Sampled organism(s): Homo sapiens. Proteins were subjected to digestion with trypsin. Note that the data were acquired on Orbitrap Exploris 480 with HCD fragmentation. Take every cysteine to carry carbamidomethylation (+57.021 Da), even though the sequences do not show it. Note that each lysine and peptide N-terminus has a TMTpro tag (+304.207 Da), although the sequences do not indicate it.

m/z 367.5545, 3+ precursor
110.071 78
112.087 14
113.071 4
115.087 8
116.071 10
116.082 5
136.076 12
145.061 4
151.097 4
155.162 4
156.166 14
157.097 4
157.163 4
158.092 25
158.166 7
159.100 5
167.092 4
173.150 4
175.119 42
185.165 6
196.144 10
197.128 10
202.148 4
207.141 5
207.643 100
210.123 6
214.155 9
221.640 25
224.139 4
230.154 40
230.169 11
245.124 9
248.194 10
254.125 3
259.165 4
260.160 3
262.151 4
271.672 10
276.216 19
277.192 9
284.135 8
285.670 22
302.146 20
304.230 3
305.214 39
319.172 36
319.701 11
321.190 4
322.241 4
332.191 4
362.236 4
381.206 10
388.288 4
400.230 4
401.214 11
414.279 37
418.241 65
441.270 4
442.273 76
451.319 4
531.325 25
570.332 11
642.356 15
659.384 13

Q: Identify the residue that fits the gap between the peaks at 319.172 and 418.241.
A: gap=99.069; residue=valine (V); residue mass=99.068

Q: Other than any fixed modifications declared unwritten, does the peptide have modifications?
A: Negative.

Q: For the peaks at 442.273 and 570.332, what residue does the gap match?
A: It works out to 128.059, which fits glutamine (Q) (residue mass 128.059).

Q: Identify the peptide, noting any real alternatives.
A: HQIVGSR (confidence 99%)

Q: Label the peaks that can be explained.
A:
m/z 175.119: y1
m/z 262.151: y2
m/z 319.172: y3
m/z 418.241: y4
m/z 531.325: y5
m/z 659.384: y6
m/z 442.273: b1
m/z 221.640: b1++
m/z 570.332: b2
m/z 285.670: b2++
m/z 158.092: y1-NH3
m/z 245.124: y2-NH3
m/z 302.146: y3-NH3
m/z 400.230: y4-H2O
m/z 401.214: y4-NH3
m/z 642.356: y6-NH3
m/z 321.190: y6-H2O++
m/z 414.279: a1
m/z 145.061: GS internal
m/z 157.097: VG internal
m/z 110.071: H immonium
m/z 112.087: R-NH3 immonium
m/z 305.214: whole tag